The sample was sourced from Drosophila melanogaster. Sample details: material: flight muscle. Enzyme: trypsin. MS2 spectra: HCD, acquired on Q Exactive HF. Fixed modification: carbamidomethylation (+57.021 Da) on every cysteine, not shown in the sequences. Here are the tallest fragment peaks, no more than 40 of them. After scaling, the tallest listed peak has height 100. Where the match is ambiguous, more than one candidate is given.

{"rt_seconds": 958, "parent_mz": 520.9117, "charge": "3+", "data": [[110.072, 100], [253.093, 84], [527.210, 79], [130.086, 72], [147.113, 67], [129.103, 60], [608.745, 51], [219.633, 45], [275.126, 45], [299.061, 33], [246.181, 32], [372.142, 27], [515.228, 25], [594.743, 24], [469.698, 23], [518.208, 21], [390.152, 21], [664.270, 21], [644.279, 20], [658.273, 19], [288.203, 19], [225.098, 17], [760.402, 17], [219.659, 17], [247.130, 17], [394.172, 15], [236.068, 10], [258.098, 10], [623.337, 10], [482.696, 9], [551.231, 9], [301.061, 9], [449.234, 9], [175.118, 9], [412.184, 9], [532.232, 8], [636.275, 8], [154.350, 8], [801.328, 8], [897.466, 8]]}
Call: DHHHHHHDYVVK [99%]
Elemental formula: C69H93N25O18; Monoisotopic mass: 1559.7130 Da; Precursor error: +0.1 ppm; Matched intensity: 77%; Bonds covered: 9 of 11; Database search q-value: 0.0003; Neutral mass: 1559.713 Da; Cleavage: one end was not made by the enzyme; Order taken from the database: D1-H2, D8-Y9
Explained peaks: {"immonium H": 110.07, "y1-H2O": 129.10, "y1-NH3": 130.09, "y1": 147.11, "a2": 225.10, "y2": 246.18, "HH-CO internal": 247.13, "b2": 253.09, "HH internal": 275.13, "b3-H2O": 372.14, "b3": 390.15, "HHH internal": 412.18, "y7²⁺": 449.23, "b7²⁺": 469.70, "HDYV internal": 515.23, "b8-H2O²⁺": 518.21, "b4": 527.21, "b9²⁺": 608.75, "y5": 623.34, "a5": 636.28, "b10²⁺": 658.27, "b5": 664.27, "y6": 760.40, "b6": 801.33, "y7": 897.47}